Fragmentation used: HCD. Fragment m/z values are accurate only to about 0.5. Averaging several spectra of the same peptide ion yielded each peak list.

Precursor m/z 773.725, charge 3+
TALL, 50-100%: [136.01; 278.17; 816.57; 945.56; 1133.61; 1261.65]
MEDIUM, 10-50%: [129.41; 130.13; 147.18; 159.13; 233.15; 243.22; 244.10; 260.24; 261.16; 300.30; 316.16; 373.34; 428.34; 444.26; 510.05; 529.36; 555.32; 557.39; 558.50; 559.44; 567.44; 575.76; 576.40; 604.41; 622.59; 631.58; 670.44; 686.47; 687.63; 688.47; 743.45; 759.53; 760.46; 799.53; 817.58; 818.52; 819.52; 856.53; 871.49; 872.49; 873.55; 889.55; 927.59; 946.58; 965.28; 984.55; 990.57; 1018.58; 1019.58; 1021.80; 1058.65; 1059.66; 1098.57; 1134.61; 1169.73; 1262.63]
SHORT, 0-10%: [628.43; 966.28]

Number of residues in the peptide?
Length: 20 residues.

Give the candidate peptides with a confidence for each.
YNIGRVDAEDQLEGAEWLIK
Estimated confidence: firm, 99%

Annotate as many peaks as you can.
130.13 → y1-NH3
136.01 → Y immonium
147.18 → y1
159.13 → W immonium
243.22 → y2-NH3
260.24 → y2
278.17 → b2
373.34 → y3
510.05 → b9++
559.44 → y4
567.44 → b10++
576.40 → a5
604.41 → b5
622.59 → b11-H2O++
631.58 → b11++
670.44 → y5-H2O
686.47 → b6-NH3
688.47 → y5
759.53 → y6
799.53 → y7-NH3
816.57 → y7
817.58 → y7 13C
818.52 → b7
819.52 → b7 13C
871.49 → b8-H2O
889.55 → b8
927.59 → y8-H2O or y16-H2O++
945.56 → y8
946.58 → y8 13C
965.28 → y17++ or b17-H2O++
990.57 → a9
1018.58 → b9
1019.58 → b9 13C
1021.80 → y18++ or b18-H2O++
1058.65 → y9
1059.66 → y9 13C
1133.61 → b10
1134.61 → b10 13C
1169.73 → y10-NH3
1261.65 → b11
1262.63 → b11 13C

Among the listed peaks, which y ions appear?
y1, y2, y3, y4, y5, y6, y7, y8 and y9.